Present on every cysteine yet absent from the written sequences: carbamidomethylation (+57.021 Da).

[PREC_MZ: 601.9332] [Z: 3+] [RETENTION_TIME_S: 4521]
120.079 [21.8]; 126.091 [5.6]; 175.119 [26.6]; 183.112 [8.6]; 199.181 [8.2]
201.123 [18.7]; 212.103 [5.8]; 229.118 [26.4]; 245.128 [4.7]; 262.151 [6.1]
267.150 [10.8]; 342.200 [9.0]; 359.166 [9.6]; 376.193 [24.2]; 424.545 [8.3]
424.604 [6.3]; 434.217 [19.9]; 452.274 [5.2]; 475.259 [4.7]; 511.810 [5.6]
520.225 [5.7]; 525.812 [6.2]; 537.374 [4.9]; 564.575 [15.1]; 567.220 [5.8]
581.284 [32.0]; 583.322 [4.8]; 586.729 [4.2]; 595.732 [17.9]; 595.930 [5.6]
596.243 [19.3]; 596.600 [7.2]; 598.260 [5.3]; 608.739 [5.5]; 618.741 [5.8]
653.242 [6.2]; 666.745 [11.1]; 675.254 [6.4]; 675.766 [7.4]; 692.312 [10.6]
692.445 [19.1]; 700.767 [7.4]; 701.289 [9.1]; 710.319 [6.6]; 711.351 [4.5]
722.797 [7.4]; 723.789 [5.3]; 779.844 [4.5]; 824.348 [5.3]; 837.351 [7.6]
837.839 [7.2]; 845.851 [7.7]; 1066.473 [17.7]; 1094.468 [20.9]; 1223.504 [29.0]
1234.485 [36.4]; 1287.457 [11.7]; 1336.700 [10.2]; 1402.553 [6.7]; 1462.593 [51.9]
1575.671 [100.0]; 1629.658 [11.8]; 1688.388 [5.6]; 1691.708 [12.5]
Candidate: LDILDTAGQEEFGAMR plus a calcium ion in place of two protons (+37.947 Da), site not determined (prob. 90%)
Measured neutral mass: 1802.778 Da
Identified fragments: 120.08 (imm(F)), 175.12 (y1), 201.12 (a2), 229.12 (b2), 342.20 (b3), 434.22 (y4), 567.22 (y10++), 581.28 (y5), 595.93 (parent-H2O+++), 608.74 (y11-H2O++), 666.75 (y12-NH3++), 675.25 (y12++), 692.31 (y6-H2O), 710.32 (y6), 722.80 (y13-H2O++), 837.35 (y15-NH3++), 845.85 (y15++), 1066.47 (a10), 1094.47 (b10), 1223.50 (b11), 1234.49 (y11), 1462.59 (y13), 1575.67 (y14), 1629.66 (b15)

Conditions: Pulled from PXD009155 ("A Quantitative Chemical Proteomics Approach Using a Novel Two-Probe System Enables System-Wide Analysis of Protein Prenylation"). Species in the dataset: Homo sapiens and Mus musculus. Proteolytic enzyme: trypsin. Spectra were acquired on Q Exactive.